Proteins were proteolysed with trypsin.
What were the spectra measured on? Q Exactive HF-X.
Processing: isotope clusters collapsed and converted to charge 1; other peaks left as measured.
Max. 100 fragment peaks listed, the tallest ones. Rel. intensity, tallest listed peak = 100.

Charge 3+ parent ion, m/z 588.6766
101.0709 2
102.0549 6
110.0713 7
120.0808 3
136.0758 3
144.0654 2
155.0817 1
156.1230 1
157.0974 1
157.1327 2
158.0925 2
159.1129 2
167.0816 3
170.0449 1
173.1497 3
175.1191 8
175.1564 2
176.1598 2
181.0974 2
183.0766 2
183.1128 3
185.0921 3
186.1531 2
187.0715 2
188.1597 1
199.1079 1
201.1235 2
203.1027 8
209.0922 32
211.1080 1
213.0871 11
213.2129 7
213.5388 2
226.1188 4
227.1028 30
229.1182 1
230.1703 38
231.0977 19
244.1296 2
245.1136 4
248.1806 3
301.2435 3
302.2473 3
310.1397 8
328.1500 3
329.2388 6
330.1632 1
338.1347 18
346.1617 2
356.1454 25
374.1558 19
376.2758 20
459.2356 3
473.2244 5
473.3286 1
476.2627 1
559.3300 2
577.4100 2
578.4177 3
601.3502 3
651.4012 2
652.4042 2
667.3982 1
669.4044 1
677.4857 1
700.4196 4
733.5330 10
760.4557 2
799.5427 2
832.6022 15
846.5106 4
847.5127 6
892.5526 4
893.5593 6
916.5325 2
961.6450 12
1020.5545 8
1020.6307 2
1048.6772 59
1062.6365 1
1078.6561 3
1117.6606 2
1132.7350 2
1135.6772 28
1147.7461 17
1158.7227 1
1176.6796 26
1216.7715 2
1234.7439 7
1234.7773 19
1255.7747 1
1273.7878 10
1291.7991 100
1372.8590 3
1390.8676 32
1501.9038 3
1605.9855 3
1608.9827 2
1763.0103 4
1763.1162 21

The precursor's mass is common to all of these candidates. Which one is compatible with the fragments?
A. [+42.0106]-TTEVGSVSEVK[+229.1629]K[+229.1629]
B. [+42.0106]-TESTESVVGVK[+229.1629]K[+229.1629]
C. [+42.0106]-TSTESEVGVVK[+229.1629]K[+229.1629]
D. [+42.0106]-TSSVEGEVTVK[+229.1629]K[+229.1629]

[+42.0106]-TTEVGSVSEVK[+229.1629]K[+229.1629], option A. Series b and y, matched ions: 14 for A, 4 for B, 5 for C and 5 for D.

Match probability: 99%
Assignments: Imm-E 102.0549, b1 144.0654, VG internal 157.0974, EV-CO internal 201.1235, TE-CO internal 203.1027, EV-H2O internal 211.1080, TE-H2O internal 213.0871, VGS-H2O internal 226.1188, b2-H2O 227.1028, EV internal 229.1182, whole tag 230.1703, TE internal 231.0977, VGS internal 244.1296, b2 245.1136, TEV internal 330.1632, a3 346.1617, b3-H2O 356.1454, b3 374.1558, y1 376.2758, b4 473.2244, y2 733.5330, y10++ 760.4557, y3 832.6022, y4 961.6450, y5 1048.6772, y6 1147.7461, y7-H2O 1216.7715, y7 1234.7773, y8-H2O 1273.7878, y8 1291.7991, y9-H2O 1372.8590, y9 1390.8676, y10-H2O 1501.9038